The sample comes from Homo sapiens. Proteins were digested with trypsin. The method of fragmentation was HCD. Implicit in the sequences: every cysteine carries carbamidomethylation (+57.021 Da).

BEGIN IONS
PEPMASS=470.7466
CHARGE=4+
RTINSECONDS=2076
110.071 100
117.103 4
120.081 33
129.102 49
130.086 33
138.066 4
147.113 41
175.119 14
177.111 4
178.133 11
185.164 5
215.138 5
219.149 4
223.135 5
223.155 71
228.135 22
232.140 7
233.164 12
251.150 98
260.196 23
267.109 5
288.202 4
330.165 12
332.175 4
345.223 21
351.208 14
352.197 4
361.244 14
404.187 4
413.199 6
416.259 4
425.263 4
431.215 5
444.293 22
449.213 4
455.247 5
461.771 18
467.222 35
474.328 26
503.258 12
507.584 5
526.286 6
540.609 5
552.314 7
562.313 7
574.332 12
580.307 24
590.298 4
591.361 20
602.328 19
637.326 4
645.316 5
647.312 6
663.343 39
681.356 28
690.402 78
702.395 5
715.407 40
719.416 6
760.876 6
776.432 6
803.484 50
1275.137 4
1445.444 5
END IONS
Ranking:
1) [Acetyl]-YSHLQPGDHLTDITLK (confidence 90%)
Modified residues: acetylation on the N-terminus | Elemental formula: C84H130N22O27 | Theoretical neutral mass: 1878.9476 Da | Error: +5.2 ppm | Share of listed intensity explained: 43% | Bonds covered: 7 of 15 | Protein: Lysine--tRNA ligase (KARS1, Q15046) | Protein positions: 112-127 | Protein's organism: Homo sapiens | Measured neutral mass: 1878.957 Da | Residues the ladder does not order: Y1-G7, D8-H9, T11-D12
Peaks accounted for: 110.07 immonium H, 129.10 y1-H2O, 130.09 y1-NH3, 147.11 y1, 260.20 y2, 330.17 internal LTD, 352.20 internal HLT, 361.24 y3, 404.19 b7-H2O^2, 413.20 b7^2, 431.22 internal TDIT, 461.77 y8-H2O^2, 467.22 internal DHLT, 474.33 y4, 690.40 y6, 803.48 y7